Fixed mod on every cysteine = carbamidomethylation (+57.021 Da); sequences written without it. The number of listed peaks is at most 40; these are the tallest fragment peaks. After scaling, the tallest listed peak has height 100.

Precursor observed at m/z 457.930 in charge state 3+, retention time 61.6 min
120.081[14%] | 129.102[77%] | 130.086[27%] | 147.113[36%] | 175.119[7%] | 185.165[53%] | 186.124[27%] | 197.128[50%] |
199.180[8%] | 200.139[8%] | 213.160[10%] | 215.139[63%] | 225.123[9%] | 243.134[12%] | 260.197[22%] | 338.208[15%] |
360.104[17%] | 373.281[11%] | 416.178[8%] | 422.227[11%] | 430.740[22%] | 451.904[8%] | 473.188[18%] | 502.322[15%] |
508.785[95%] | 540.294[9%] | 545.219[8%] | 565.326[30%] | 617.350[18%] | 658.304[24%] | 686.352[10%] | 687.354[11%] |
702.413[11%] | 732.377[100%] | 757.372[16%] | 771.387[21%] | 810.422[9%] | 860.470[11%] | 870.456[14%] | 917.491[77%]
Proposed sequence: ELLVGKDDELLK
How sure: firm
Formula: C61H106N14O21; Share of listed intensity explained: 79%; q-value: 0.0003; From protein: NAD(P)-binding domain-containing protein (KIW84_034442, A0A9D4Y402); Position in protein: 262-273; Organism: Pisum sativum; Measured neutral mass: 1370.768 Da
Identified fragments: {"y_1-H2O": 129.102, "y_1-NH3": 130.086, "y_1": 147.113, "internal LV-CO": 185.165, "internal GK": 186.124, "internal LV": 213.160, "a_2": 215.139, "b_2-H2O": 225.123, "b_2": 243.134, "y_2": 260.197, "b_3-H2O": 338.208, "internal DDE": 360.104, "y_3": 373.281, "internal GKDD": 416.178, "y_7-NH3 2+": 422.227, "y_7 2+": 430.740, "internal DDEL": 473.188, "y_4": 502.322, "y_9 2+": 508.785, "y_10 2+": 565.326, "y_5": 617.350, "y_6": 732.377, "y_7": 860.470, "b_8": 870.456, "y_8": 917.491}

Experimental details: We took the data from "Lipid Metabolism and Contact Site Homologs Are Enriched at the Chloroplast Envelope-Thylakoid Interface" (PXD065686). Source species: Lathyrus oleraceus. Recorded for this sample: material: chloroplast membrane fraction; extract: sucrose gradient membrane fraction, in-gel tryptic digest. The peptides come from proteins digested with trypsin. Data were collected on Orbitrap Eclipse.